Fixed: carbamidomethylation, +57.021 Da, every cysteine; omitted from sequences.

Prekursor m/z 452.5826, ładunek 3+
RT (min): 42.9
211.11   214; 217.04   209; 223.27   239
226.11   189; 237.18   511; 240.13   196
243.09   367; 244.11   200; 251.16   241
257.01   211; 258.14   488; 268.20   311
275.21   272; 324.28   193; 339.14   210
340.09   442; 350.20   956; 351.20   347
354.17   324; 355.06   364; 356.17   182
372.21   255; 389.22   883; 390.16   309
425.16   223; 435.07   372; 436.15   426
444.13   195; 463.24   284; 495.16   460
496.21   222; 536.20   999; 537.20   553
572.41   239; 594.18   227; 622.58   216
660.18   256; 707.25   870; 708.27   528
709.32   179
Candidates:
1) IVHIEDLFNQK [99%]
PTMs: none
Formula: C62H98N16O18
Theoretical neutral mass: 1354.7245 Da
Precursor error: +1.1 ppm
Bonds covered: 7 of 10
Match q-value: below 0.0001
Protein: Uncharacterized protein YpmR (ypmR, P40766)
Location: 207-217
Protein's organism: Bacillus subtilis
Precursor neutral mass: 1354.726 Da
Identified fragments:
* 275.21 = y(2)
* 389.22 = y(3)
* 536.20 = y(4)
* 572.41 = y(9)++
* 350.20 = b(3)
* 463.24 = b(4)
* 707.25 = b(6)
* 354.17 = b(6)++
* 390.16 = y(3) 13C

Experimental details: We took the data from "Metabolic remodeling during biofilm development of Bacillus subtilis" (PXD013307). Taxonomy: Bacillus subtilis subsp. subtilis NCIB 3610 = ATCC 6051 = DSM 10. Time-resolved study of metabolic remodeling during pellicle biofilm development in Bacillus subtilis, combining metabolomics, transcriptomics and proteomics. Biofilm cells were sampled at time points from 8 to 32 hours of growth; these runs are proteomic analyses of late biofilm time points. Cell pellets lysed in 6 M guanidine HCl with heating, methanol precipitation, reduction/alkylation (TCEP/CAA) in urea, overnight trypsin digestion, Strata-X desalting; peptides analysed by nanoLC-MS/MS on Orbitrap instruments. The peptides result from digestion with trypsin. Fragment ions were generated by HCD. Fragment masses are of low resolution, good to about 0.5 m/z.